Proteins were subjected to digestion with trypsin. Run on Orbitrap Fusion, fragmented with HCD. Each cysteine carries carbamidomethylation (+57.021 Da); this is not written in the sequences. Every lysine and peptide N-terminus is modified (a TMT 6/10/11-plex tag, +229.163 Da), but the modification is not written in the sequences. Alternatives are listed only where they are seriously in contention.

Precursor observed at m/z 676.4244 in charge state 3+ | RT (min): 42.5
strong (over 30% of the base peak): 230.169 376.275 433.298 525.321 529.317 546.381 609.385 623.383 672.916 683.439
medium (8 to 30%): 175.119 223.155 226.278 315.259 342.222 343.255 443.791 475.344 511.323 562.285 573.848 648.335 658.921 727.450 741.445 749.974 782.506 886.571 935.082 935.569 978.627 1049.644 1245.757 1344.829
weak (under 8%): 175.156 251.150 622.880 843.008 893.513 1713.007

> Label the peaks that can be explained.
376.28 y1; 433.30 y2; 546.38 y3; 683.44 y4; 342.22 y4 2+; 782.51 y5; 978.63 y7; 749.97 y9 2+; 843.01 y11 2+; 343.26 b1; 529.32 b3; 886.57 b4; 443.79 b4 2+; 1049.64 b5; 525.32 b5 2+; 573.85 b6 2+; 1245.76 b7; 623.38 b7 2+; 1344.83 b8; 672.92 b8 2+; 741.45 b9 2+; 315.26 a1; 223.16 int. HI-CO; 251.15 int. HI; 230.17 tag ion

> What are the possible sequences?
LADKYPVVHIGK
Confidence in the match: 99%